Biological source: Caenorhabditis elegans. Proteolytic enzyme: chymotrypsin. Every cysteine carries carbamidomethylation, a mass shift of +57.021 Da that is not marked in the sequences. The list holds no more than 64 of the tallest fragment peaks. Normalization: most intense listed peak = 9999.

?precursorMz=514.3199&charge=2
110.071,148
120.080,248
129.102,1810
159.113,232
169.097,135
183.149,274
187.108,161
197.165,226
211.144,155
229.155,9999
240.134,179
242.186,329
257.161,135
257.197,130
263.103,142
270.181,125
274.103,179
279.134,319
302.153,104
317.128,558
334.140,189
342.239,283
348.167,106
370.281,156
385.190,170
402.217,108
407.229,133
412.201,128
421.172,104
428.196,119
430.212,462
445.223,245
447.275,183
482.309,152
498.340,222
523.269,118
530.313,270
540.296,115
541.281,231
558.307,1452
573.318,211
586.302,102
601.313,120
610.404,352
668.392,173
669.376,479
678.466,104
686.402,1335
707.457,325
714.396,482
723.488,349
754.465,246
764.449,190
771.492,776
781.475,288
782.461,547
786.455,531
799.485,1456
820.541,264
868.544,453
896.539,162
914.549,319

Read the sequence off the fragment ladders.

The neutral mass of the precursor (m/z 514.3199, 2+) is 1026.625 Da.

y-ion ladder, read starting at the C-terminus, from H2O plus a proton (19.018):
y2 229.155: +210.137 = a gap that fits L/I + P (order open)
y3 342.239: +113.084 = L/I
y ion 786.455: +444.216 = unidentified residues
y ion 914.549: +128.094 = K
Final y -> MH+: 113.08 = L/I

b series | from N-terminus | start H+ (1.007):
b2 242.186: +241.179 = a gap that fits K + L/I (order open)
b3 370.281: +128.095 = K
b4 498.340: +128.059 = Q
b6 686.402: +188.062 = a gap that fits G + M, or S + T (order open)
b7 799.485: +113.083 = L/I
b8 896.539: +97.054 = P
Mass difference, last b ion to MH+ minus H2O: 113.08 = L/I

These steps get as far as LKKQ[188.062 Da]LPL, leaving the gaps open. Each L may be isoleucine.

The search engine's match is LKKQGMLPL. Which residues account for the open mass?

The gap of 188.062 is GM, calculated 188.062.
The peptide's calculated mass is 1026.626 Da.

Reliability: 99%
Fragment matches: y2 at 229.155; y3 at 342.239; y7 at 786.455; y8 at 914.549; b2 at 242.186; b3 at 370.281; b4 at 498.340; b6 at 686.402; b7 at 799.485; b8 at 896.539; y2-H2O at 211.144; b6-H2O at 668.392; b6-NH3 at 669.376; b7-H2O at 781.475; b7-NH3 at 782.461; a7 at 771.492; a8 at 868.544; int(KQ) at 257.161; int(KK) at 257.197; int(GML) at 302.153; int(QGM) at 317.128; int(QGML) at 430.212; int(KQGM) at 445.223